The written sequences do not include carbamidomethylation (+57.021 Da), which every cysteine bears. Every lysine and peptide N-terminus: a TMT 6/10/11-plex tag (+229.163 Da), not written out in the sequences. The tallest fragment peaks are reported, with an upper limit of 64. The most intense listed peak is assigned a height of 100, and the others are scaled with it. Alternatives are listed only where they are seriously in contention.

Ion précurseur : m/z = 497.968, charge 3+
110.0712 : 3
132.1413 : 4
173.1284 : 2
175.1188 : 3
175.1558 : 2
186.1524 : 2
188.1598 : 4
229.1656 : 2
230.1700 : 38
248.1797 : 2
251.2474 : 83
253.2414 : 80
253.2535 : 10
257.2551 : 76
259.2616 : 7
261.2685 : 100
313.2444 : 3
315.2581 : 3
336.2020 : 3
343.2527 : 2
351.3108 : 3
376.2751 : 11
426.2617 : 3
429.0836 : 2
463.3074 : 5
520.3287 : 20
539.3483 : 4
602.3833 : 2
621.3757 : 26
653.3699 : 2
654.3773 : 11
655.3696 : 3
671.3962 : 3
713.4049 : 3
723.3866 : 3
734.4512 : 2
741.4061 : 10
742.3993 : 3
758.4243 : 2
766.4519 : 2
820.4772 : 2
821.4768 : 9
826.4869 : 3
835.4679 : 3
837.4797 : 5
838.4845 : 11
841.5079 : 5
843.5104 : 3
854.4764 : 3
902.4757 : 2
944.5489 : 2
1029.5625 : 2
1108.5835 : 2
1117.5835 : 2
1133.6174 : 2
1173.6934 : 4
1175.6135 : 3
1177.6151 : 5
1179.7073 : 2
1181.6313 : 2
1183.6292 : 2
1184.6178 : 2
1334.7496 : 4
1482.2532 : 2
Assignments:
ion	m/z
cleaved tag	230.1700
b4^2	336.2020
y1	376.2751
b2-NH3	426.2617
y2	463.3074
y3	520.3287
b3-NH3	539.3483
y4	621.3757
b4-NH3	654.3773
b4	671.3962
y5	734.4512
b5-NH3	741.4061
b5	758.4243
y6	821.4768
b6-NH3	854.4764
b8	1029.5625
Interpretation: GRLDSITGSK, secure
Mods: only the fixed ones
Theoretical neutral mass: 1490.8822 Da
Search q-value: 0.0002
Organism: Mytilus galloprovincialis

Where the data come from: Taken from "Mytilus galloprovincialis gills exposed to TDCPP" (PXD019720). Sample from Mytilus galloprovincialis. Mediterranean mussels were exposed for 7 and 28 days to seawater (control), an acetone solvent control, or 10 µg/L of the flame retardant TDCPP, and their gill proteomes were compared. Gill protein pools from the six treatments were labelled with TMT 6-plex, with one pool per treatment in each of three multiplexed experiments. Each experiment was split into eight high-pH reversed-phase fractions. Protease: trypsin. The instrument used was LTQ Orbitrap Elite.